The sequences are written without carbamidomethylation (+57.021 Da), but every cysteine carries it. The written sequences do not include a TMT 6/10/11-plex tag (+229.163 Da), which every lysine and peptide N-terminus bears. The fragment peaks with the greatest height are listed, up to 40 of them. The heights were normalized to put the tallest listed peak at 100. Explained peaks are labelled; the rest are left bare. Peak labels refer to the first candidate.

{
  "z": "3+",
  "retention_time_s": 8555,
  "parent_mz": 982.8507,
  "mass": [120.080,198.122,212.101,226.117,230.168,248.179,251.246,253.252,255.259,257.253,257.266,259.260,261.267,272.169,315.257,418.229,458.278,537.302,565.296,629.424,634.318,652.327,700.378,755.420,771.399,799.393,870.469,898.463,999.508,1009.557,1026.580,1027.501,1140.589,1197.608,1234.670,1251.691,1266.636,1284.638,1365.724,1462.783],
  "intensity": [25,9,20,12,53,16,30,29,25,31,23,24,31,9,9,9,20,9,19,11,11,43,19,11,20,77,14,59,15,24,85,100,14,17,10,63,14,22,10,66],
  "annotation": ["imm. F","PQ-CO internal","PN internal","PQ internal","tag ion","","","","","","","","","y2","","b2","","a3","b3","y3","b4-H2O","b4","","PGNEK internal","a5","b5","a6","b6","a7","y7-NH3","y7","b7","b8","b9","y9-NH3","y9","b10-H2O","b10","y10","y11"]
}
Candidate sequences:
- MGFSFVEIGSVTPNPQPGNEKPR, probability 99%
Elemental formula: C126[13C]8H210N32[15N]2O38S | Calculated monoisotopic mass: 2945.5475 Da | Error: -5.8 ppm | Backbone bonds with an ion: 15 of 22 | From protein: Dihydroorotate dehydrogenase (MGAL_10B048542, A0A8B6D674) | Precursor neutral mass: 2945.530 Da | Order not fixed by the main ion series: M1-G2, V11-T12, P15-Q16, P17-E20, P22-R23

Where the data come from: Taxon: Mytilus galloprovincialis. Proteins were subjected to digestion with trypsin. Tandem mass spectra were obtained on LTQ Orbitrap Elite.